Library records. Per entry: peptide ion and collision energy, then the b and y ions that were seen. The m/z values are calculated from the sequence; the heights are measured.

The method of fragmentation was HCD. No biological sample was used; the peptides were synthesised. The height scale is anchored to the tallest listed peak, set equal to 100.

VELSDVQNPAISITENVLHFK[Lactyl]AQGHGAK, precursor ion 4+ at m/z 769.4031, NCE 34
147.11=18% y1;
218.15=5% y2;
229.12=100% b2;
275.17=20% y3;
342.20=13% b3;
412.23=9% y4;
429.23=5% b4;
469.25=16% y5;
544.26=22% b5;
576.80=9% y10²⁺;
597.31=17% y6;
633.34=7% y11²⁺;
643.33=15% b6;
668.35=23% y7;
730.73=7% y20³⁺;
739.90=12% y13²⁺;
771.39=28% b7;
804.42=19% y14²⁺;
811.43=7% y22³⁺;
854.94=100% y15²⁺;
868.46=20% y8;
885.43=58% b8;
911.48=35% y16²⁺;
955.00=96% y17²⁺;
992.51=26% y27³⁺;
1011.54=51% y18²⁺;
1015.53=34% y9;
1047.06=9% y19²⁺;
1053.52=18% b10;
1095.59=56% y20²⁺;
1152.59=65% y10;
1152.61=65% y21²⁺;
1166.61=10% b11;
1265.67=34% y11;
1478.79=9% y13;
1708.88=6% y15

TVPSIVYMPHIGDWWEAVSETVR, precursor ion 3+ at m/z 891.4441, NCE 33
175.12=66% y1;
201.12=17% b2;
274.19=32% y2;
298.18=16% b3;
385.21=15% b4;
504.28=100% y4;
591.31=20% y5;
760.42=36% b7;
891.43=80% y15²⁺;
891.94=22% b15²⁺

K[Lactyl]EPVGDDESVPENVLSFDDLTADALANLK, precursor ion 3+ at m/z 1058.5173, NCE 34
147.11=23% y1;
260.20=17% y2;
330.17=52% b2;
374.24=48% y3;
427.22=10% b3;
445.28=56% y4;
526.29=27% b4;
558.36=26% y5;
583.31=9% b5;
629.40=40% y6;
744.43=32% y7;
784.36=10% b14²⁺;
815.46=44% y8;
916.51=71% y9;
942.41=17% b8;
1023.52=13% y19²⁺;
1029.44=14% b9;
1029.59=27% y10;
1128.51=100% b10;
1129.52=48% b20²⁺;
1144.62=19% y11;
1259.65=50% y12;
1406.72=31% y13;
1468.64=9% b13;
1493.75=77% y14;
1606.83=39% y15

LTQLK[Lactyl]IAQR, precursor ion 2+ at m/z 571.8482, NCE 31
175.12=74% y1;
215.14=23% b2;
303.18=24% y2;
343.20=28% b3;
374.21=64% y3;
385.24=10% b6²⁺;
400.75=4% y6²⁺;
464.78=3% y7²⁺;
487.30=86% y4;
515.31=18% y8²⁺;
656.40=6% b5;
687.41=100% y5;
769.48=3% b6;
800.50=93% y6;
928.56=67% y7;
1029.61=10% y8

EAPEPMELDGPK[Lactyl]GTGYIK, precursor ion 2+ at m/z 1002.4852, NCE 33
147.11=30% y1;
201.09=12% b2;
260.20=29% y2;
298.14=11% b3;
423.26=6% y3;
480.28=17% y4;
581.33=11% y5;
638.35=42% y6;
789.40=22% y14²⁺;
838.47=6% y7;
902.45=25% y16²⁺;
935.52=30% y8;
992.54=100% y9;
1107.57=40% y10;
1220.65=33% y11;
1349.69=28% y12;
1480.74=12% y13;
1577.79=34% y14

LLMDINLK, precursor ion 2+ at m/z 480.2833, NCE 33
147.11=40% y1;
227.18=26% b2;
244.17=3% y4²⁺;
260.20=15% y2;
367.20=2% y6²⁺;
374.24=32% y3;
473.24=2% b4;
487.32=29% y4;
586.33=3% b5;
602.35=31% y5;
700.37=2% b6;
733.39=100% y6;
846.48=29% y7